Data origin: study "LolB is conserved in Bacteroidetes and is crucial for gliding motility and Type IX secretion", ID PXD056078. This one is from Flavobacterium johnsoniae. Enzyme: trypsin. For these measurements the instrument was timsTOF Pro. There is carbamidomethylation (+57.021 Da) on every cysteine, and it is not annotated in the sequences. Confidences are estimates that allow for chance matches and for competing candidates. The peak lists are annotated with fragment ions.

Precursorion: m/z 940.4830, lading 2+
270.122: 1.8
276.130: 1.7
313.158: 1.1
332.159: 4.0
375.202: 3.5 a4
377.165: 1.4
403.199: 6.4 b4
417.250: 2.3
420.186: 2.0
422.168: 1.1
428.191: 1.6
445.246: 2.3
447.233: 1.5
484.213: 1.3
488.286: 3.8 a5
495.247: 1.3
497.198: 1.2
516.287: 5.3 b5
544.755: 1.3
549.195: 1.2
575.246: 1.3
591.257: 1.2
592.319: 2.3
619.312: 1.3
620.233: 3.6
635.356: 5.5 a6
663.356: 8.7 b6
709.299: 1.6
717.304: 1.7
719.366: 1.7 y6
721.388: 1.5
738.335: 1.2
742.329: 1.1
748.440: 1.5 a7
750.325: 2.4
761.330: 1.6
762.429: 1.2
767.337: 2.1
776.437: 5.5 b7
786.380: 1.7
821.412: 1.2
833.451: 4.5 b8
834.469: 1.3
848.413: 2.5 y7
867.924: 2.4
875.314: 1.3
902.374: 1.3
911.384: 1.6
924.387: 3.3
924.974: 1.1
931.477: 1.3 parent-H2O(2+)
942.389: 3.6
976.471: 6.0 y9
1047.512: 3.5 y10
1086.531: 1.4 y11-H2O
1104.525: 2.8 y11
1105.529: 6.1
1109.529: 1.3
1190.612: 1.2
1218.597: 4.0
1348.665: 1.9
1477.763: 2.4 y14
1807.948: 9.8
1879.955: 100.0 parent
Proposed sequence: APAYIFLGAGAENSNKEK
How sure: 90%
Alternatives: none found
Mods: none
Chemical formula: C84H130N22O27
Cleavages seen: 8 of 17
From protein: DUF3078 domain-containing protein (SAMN05444388_101411, A0A1M5GH43)
Protein's organism: Flavobacterium johnsoniae
Peptide ends: one end was not made by the enzyme